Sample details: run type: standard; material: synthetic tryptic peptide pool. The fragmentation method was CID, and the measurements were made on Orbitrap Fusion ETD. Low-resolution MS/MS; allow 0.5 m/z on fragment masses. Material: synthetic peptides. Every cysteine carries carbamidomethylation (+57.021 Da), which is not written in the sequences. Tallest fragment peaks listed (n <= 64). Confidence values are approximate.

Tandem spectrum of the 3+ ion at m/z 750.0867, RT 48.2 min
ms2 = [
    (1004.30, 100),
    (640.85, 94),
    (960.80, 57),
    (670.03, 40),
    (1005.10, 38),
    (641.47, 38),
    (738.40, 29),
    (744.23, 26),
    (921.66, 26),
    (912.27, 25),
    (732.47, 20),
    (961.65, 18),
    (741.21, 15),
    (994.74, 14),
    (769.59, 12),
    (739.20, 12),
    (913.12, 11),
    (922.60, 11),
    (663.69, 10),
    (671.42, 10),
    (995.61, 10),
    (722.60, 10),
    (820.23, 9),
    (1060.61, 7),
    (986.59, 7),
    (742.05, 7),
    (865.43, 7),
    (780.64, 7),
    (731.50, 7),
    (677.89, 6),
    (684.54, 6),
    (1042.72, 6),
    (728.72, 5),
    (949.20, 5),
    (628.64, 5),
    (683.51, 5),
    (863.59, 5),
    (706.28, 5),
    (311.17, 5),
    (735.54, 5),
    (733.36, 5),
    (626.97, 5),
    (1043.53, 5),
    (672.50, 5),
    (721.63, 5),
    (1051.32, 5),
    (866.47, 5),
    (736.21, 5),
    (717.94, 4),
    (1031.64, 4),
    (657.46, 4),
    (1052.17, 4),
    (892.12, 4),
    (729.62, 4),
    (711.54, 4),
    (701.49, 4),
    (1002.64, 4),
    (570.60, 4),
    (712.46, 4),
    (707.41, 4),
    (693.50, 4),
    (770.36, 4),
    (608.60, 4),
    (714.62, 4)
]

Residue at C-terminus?
It is lysine (K).

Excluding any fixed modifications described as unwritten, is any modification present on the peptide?
Modifications to report: none.

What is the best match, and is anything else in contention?
ISPQPSTGLIYLIGHPEGQIK (confidence 98%)

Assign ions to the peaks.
{"prec-H2O+++": 744.23, "y17++": 912.27, "y13++": 741.21, "b10 or b19++": 994.74, "y14++": 769.59, "y6": 671.42, "y15++": 820.23, "y8": 865.43, "y12++": 684.54, "y6 isotope": 672.50, "y8 isotope": 866.47}

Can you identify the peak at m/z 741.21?
Peak at m/z 741.21, assigned y13++: the last 13 residues (LIYLIGHPEGQIK), charge 2+.

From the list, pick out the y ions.
y6, y8, y12, y13, y14, y15 and y17.